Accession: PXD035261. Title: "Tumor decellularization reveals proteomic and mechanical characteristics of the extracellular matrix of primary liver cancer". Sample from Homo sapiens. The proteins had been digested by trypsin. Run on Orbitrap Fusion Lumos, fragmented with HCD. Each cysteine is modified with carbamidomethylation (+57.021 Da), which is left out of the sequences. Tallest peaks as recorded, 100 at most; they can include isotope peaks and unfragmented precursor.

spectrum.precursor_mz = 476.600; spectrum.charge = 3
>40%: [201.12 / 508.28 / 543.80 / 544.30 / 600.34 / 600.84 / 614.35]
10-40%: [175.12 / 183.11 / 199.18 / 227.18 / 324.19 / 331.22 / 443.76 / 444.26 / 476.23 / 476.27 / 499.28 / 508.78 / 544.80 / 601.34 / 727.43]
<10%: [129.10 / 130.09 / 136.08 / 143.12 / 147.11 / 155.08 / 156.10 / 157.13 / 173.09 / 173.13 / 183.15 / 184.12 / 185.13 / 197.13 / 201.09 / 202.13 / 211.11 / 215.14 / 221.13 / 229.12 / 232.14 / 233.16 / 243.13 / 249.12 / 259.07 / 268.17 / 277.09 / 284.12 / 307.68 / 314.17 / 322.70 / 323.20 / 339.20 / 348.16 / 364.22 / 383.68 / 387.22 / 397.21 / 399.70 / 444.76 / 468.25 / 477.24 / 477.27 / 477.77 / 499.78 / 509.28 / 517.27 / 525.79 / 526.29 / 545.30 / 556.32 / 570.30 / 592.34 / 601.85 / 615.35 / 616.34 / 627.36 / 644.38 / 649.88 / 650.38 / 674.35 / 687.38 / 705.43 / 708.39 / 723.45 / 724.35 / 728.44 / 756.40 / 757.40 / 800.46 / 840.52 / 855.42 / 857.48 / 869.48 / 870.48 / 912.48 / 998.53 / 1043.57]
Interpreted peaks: y9^2 = 543.80; y10^2 = 600.34; y9^2 isotope = 544.30; y10^2 isotope = 600.84; y8^2 = 508.28; a2 = 201.12; y7^2 = 443.76; y8^2 isotope = 508.78; y9^2 2nd isotope = 544.80; y10^2 2nd isotope = 601.34; y1 = 175.12; y7^2 isotope = 444.26; b3-H2O = 324.19; y2 = 331.22; y8-H2O^2 = 499.28; b2 = 229.12; y5^2 = 322.70; y8^2 2nd isotope = 509.28; int LA = 185.13; int LA-CO = 157.13; int AE = 201.09; y6-NH3 = 756.40; int LAE = 314.17; y5-NH3 = 627.36; y6^2 = 387.22; y8-H2O^2 isotope = 499.78; a2 isotope = 202.13; int EL-CO = 215.14; b2-H2O = 211.11; y9^2 3rd isotope = 545.30; y10^2 3rd isotope = 601.85; y7-NH3 = 869.48; int EL = 243.13; y7^2 2nd isotope = 444.76; int AE-CO = 173.09; y11^2 = 649.88; y4-NH3 = 556.32; y5^2 isotope = 323.20; y5 = 644.38; y6-NH3 isotope = 757.40; y11^2 isotope = 650.38; y7-NH3 isotope = 870.48; y8-NH3 = 998.53
Peptide candidates:
1. EVLAELEALERR, probability 99%
Modified residues: none; Elemental formula: C61H106N18O21; Calculated mass: 1426.7780 Da; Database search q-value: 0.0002; Source protein: Phosphoenolpyruvate carboxykinase [GTP], mitochondrial (PCK2, Q16822); Organism: Homo sapiens; Precursor neutral mass: 1426.778 Da; Stretches of unproven order: A8-E10